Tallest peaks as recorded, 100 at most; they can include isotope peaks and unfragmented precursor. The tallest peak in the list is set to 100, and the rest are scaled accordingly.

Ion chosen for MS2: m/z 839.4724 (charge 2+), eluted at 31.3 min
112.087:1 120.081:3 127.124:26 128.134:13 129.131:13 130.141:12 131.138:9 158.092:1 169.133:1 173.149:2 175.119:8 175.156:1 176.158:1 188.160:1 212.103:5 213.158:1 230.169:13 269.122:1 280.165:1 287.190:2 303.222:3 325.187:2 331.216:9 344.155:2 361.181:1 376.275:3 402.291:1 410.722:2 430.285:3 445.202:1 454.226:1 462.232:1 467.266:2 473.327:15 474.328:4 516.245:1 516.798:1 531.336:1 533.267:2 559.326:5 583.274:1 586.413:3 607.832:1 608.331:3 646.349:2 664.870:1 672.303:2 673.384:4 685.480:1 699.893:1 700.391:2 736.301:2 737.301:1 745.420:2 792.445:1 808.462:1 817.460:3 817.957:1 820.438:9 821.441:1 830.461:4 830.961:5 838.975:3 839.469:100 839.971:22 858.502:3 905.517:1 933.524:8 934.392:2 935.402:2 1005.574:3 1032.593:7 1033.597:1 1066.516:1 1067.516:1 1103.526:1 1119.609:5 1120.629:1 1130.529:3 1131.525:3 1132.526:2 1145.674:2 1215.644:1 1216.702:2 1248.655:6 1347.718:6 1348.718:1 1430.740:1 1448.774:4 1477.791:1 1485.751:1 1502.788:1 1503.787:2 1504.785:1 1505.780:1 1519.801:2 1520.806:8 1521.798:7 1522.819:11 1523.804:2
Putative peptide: [+229.1629]-TVENFIVLATGER [0.99]
Modified residues: a TMT 6/10/11-plex tag on the N-terminus | Chemical formula: C72[13C]4H125N18[15N]O23 | Theoretical neutral mass: 1676.9300 Da | Precursor mass error: +0.1 ppm | Intensity explained: 70% | From protein: Peptidyl-prolyl cis-trans isomerase (PPIC, A0A8V0XA12) | Position in protein: 83-95 | Protein's organism: Gallus gallus
Annotation:
- precursor++, 839.469
- reporter, 127.124
- precursor++ isotope, 839.971
- reporter, 128.134
- reporter, 129.131
- intact tag, 230.169
- reporter, 130.141
- reporter, 131.138
- b5, 820.438
- b1, 331.216
- b6, 933.524
- y1, 175.119
- b7, 1032.593
- y12, 1347.718
- y11, 1248.655
- b3, 559.326
- y10, 1119.609
- precursor-H2O++ isotope, 830.961
- precursor-H2O++, 830.461
- b2, 430.285
- a1, 303.222
- immonium F, 120.081
- y9, 1005.574
- y8, 858.502
- y7, 745.420
- y6, 646.349
- y5, 533.267
- b9, 1216.702
- b8, 1145.674
- y3-NH3, 344.155
- y4, 462.232
- a2, 402.291
- a5, 792.445
- y5-NH3, 516.245
- y4-NH3, 445.202
- y3, 361.181
- b5 isotope, 821.441
- immonium R-NH3, 112.087
- y12 isotope, 1348.718
- y1-NH3, 158.092
- a3, 531.336
- b7 isotope, 1033.597
- int. IV, 213.158

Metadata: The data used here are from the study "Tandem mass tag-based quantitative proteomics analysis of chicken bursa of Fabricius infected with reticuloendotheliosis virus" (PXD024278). Sample: Gallus gallus. Bursa ground in liquid nitrogen, TCA/acetone precipitation, SDS lysis, trypsin digestion, TMT labelling and pooling, high-pH reversed-phase fractionation into 6 fractions; nanoLC (EASY-nLC 1000) Q Exactive Plus DDA. The sample: strain: specific-pathogen-free chicken; material: bursa of Fabricius; fraction: 5. Proteolysis was carried out with trypsin. The spectra come from Q Exactive Plus, and fragmentation was by HCD.